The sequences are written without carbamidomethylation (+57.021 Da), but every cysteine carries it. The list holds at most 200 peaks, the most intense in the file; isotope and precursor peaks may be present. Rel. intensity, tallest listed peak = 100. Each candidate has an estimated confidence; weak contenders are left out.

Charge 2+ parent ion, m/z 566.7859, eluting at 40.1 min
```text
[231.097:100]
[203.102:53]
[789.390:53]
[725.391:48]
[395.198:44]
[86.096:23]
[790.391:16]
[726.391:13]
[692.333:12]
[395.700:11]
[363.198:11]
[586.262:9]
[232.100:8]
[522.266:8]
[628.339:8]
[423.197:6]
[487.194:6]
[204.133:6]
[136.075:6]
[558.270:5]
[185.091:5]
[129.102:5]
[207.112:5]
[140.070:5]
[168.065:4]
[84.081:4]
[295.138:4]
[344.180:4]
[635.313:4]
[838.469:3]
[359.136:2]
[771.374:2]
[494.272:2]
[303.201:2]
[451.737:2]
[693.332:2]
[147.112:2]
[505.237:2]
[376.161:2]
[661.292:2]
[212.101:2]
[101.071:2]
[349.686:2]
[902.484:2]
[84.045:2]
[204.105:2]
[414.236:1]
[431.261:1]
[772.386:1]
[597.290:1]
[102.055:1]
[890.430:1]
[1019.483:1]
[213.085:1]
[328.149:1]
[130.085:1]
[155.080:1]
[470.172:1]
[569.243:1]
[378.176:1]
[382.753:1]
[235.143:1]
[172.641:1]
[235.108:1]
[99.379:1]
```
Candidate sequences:
1. TEIPGGM[+15.9949]QVGK	secure, 99%
Elemental formula: C47H81N13O17S; Theoretical neutral mass: 1131.5594 Da; Precursor error: -1.9 ppm; Explained intensity: 87%; Bonds covered: 8 of 10; Protein: Galectin domain-containing protein (MEDL_66897, A0A8S3VNS3); Observed mass: 1131.557 Da; Residues the ladder does not order: T1-E2, G6-M7
Explained peaks: y1 (147.112); y2 (204.133); y3 (303.201); y4 (431.261); y6 (635.313); y7 (692.333); y8 (789.390); y8^2 (395.198); y9 (902.484); y9^2 (451.737); b2 (231.097); b3 (344.180); y1-18 (129.102); y1-17 (130.085); y4-17 (414.236); y7-64 (628.339); y8-64 (725.391); y8-64^2 (363.198); y9-64 (838.469); b2-18 (213.085); a2 (203.102); parent-17^2 (558.270); int. PG (155.080); int. PGG (212.101); int. PGGM[+15.9949] (359.136); int. PGGM[+15.9949]Q (487.194); int. PGGM[+15.9949]QV (586.262); immonium E-18 (84.045); immonium K-17 (84.081); immonium L/I (86.096); immonium Q (101.071); immonium E (102.055); a2+i (204.105); b2+i (232.100); y8^2+i (395.700); y7+i (693.332); y8-64+i (726.391); y8+i (790.391)

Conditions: Taxonomy: Mytilus edulis. The sample: material: digestive gland mitochondria; extract: phosphoprotein enrichment; treatment: hypoxia-reoxygenation (10 min anoxia, 15 min reoxygenation). enzyme=trypsin. MS/MS acquired on Q Exactive.